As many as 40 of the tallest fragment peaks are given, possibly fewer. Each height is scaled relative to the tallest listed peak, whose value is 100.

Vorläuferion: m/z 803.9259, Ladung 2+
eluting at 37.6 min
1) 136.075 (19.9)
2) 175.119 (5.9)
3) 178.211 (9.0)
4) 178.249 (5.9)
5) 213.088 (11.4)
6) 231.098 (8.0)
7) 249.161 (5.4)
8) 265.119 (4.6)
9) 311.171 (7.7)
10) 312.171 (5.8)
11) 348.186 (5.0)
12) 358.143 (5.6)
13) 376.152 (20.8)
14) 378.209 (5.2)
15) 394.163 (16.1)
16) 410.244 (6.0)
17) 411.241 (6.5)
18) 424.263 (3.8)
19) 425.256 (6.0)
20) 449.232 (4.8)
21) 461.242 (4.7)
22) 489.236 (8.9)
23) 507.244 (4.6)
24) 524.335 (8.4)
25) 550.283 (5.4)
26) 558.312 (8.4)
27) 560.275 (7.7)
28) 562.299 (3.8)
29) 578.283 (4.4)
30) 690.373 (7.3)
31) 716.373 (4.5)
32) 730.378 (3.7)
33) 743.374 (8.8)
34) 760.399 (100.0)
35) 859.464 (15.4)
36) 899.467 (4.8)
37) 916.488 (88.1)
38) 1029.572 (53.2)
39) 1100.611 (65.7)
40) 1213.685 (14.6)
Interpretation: ETYIALGVPTNSSVR [99%]
Modified residues: none; Theoretical neutral mass: 1605.8362 Da; Mass error: +0.6 ppm; Intensity explained: 80%; Order not fixed by the main ion series: E1-T2, P9-T10, N11-V14
Fragment matches: 136.075 immonium Y | 175.119 y1 | 213.088 b2-H2O | 231.098 b2 | 265.119 int TY | 376.152 b3-H2O | 394.163 b3 | 489.236 b4-H2O | 507.244 b4 | 560.275 b5-H2O | 562.299 y5 | 578.283 b5 | 730.378 b7-H2O | 743.374 y7-NH3 | 760.399 y7 | 859.464 y8 | 899.467 y9-NH3 | 916.488 y9 | 1029.572 y10 | 1100.611 y11 | 1213.685 y12

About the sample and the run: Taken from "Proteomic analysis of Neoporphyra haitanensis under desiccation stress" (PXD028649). The sample was obtained from Pyropia haitanensis. Sample details: material: thalli; treatment: desiccation to 5% relative water content. Digest: trypsin. MS/MS on Orbitrap Fusion Lumos, fragmentation by HCD.